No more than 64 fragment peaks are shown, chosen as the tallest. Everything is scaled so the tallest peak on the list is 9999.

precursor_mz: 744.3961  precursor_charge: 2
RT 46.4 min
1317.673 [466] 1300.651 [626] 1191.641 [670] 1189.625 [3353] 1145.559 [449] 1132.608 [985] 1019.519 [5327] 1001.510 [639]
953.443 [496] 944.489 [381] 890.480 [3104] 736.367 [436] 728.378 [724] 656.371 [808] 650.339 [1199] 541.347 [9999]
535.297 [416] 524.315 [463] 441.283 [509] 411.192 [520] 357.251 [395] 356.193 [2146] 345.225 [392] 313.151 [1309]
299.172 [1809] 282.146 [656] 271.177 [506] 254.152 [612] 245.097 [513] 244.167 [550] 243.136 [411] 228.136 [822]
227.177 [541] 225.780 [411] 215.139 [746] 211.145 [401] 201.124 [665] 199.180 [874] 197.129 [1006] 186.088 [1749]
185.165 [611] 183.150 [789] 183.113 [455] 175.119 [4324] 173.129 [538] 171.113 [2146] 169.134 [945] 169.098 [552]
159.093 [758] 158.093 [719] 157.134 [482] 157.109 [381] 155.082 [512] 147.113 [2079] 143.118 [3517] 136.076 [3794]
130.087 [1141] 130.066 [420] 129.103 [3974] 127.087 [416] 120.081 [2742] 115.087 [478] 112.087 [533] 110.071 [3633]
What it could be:
#1 AVQGIEFSDPVAVR (prob. 0.99)
PTMs: none | Formula: C66H106N18O21 | Calculated monoisotopic mass: 1486.7780 Da | Precursor error: -0.2 ppm | Backbone bonds with an ion: 9 of 13 | Observed mass: 1486.778 Da | Order taken from the database: A1-V2, F7-S8, P10-V11, A12-V13
Fragment ions:
mz,ion
112.087,imm. R-NH3
120.081,imm. F
143.118,a2+
157.109,y1-H2O+
158.093,y1-NH3+
169.134,internal-PV-CO
171.113,b2+
175.119,y1+
186.088,internal-QG
197.129,internal-PV
215.139,internal-IE-CO
228.136,internal-VQ
243.136,internal-IE
271.177,a3+
282.146,b3-NH3+
299.172,b3+
345.225,y3+
356.193,b4+
541.347,y5+
650.339,y12-H2O++
656.371,y6+
890.480,y8+
1001.510,y9-H2O+
1019.519,y9+
1132.608,y10+
1189.625,y11+
1300.651,y12-NH3+
1317.673,y12+

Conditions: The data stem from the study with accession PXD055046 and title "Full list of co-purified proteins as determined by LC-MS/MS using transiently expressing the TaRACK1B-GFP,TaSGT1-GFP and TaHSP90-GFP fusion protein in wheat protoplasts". The sample comes from Triticum aestivum. Sample conditions: material: protoplasts; genotype: transient expression of TaSGT1-GFP; treatment: bait TaSGT1-GFP; time: 16 h after transfection; extract: immunoprecipitation eluate. Digestion enzyme: trypsin. Fragmentation technique: HCD.